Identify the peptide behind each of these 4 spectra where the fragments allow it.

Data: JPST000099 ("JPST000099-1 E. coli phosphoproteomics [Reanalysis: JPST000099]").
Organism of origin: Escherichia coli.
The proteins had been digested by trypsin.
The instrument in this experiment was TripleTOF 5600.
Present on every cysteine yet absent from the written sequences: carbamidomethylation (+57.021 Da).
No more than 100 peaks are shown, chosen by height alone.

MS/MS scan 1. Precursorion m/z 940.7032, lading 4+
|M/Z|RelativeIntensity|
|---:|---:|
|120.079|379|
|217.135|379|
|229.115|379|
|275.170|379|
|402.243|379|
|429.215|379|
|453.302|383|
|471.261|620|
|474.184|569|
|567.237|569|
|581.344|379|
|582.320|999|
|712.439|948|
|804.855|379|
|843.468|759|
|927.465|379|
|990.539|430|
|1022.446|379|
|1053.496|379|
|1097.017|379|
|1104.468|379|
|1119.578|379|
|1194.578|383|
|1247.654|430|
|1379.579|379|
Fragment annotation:
275.170 y(3)+
712.439 y(7)+
843.468 y(8)+
990.539 y(9)+
1119.578 y(10)+
1247.654 y(11)+
582.320 y(6)-NH3+
474.184 internal-PMMN
120.079 Imm-F
Leading candidate: YSMPVPMMNIINGGEHADNNVDIQEFMIQPVGAK (uncertain)
Observed mass: 3758.784 Da

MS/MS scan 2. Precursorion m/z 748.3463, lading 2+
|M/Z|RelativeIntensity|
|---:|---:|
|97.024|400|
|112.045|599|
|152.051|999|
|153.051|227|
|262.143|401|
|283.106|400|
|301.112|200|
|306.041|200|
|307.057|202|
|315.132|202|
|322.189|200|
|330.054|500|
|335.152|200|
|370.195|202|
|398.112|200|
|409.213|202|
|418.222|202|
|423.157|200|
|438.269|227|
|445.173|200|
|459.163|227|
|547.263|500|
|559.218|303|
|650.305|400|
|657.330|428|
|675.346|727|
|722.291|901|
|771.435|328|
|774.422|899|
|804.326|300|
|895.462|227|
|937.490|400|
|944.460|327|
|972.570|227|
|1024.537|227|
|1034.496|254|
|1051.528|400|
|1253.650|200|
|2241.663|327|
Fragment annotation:
262.143 y(2)+
418.222 y(4)+
547.263 y(5)+
675.346 y(6)+
1051.528 y(9)+
445.173 b(4)+
559.218 b(5)+
722.291 b(6)+
657.330 y(6)-H2O+
1034.496 y(9)-NH3+
804.326 b(7)-NH3+
315.132 internal-QEG
Leading candidate: (pyro)-QFGENYVQEGVDK (secure)
Error: +10.3 ppm
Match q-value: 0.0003
Organism: Escherichia coli
Observed mass: 1494.678 Da
Order not shown by the fragments: Q1-E4, G10-V11, D12-K13

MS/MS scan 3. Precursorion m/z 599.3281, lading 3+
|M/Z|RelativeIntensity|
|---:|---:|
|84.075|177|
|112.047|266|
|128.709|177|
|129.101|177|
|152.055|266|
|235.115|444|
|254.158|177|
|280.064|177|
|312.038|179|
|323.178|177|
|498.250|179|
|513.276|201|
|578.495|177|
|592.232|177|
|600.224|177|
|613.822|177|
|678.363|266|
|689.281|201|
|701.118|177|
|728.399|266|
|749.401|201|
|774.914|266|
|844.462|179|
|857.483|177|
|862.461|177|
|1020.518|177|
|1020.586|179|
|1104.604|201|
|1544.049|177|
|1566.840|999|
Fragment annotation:
862.461 y(8)+
1020.518 y(10)+
1566.840 y(15)+
1104.604 b(11)+
728.399 b(14)++
844.462 y(8)-H2O+
774.914 y(15)-H2O++
Leading candidate: TKPHVNVGTIGHVDHGK (probable)
Error: +7.5 ppm
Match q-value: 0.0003
Organism: Escherichia coli
Observed mass: 1794.962 Da
Order not shown by the fragments: T1-K2, P3-V7, G8-T9, I10-G11, H12-D14, H15-K17

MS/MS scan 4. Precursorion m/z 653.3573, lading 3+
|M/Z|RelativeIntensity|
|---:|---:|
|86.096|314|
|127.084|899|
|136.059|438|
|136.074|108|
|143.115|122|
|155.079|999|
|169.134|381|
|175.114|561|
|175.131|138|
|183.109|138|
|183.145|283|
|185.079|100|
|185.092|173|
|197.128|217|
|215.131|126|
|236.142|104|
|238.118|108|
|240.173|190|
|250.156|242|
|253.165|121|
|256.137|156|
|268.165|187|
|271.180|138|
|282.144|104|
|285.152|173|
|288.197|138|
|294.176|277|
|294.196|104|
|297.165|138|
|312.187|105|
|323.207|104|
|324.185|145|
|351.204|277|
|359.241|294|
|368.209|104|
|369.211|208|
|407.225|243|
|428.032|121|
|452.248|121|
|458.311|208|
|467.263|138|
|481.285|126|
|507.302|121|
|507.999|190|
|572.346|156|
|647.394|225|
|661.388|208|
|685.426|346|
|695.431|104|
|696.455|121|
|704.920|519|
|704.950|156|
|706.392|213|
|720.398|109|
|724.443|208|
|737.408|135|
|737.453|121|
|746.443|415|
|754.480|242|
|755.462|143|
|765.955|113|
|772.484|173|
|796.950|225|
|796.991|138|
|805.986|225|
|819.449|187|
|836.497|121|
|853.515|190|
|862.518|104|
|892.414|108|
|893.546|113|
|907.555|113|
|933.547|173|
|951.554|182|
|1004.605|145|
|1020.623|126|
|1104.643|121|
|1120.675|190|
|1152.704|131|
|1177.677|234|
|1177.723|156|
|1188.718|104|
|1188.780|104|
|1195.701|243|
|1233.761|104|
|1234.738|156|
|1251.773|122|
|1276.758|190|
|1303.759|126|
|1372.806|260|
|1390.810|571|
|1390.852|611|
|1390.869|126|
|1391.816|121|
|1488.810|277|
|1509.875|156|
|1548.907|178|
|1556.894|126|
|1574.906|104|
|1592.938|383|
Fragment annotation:
288.197 y(2)+
359.241 y(3)+
458.311 y(4)+
572.346 y(5)+
685.426 y(6)+
704.920 y(14)++
155.079 b(2)+
268.165 b(3)+
369.211 b(4)+
271.180 y(2)-NH3+
1195.701 y(12)-NH3+
647.394 y(13)-H2O++
1390.810 y(14)-H2O+
746.443 y(15)-H3PO4++
1592.938 y(16)-H3PO4+
796.950 y(16)-H3PO4++
853.515 y(17)-H3PO4++
250.156 b(3)-H2O+
351.204 b(4)-H2O+
452.248 b(5)-H3PO4+
819.449 b(10)-H3PO4+
127.084 a(2)+
240.173 a(3)+
285.152 internal-NVA
86.096 Imm-L/I
1391.816 y(14)-H2O+ isotope
Leading candidate: GPLTT(ph)PVGGGIRSLNVALR (probable)
Error: -0.5 ppm
Organism: Escherichia coli
Observed mass: 1957.050 Da
Order not shown by the fragments: G1-P2, P6-S13, L18-R19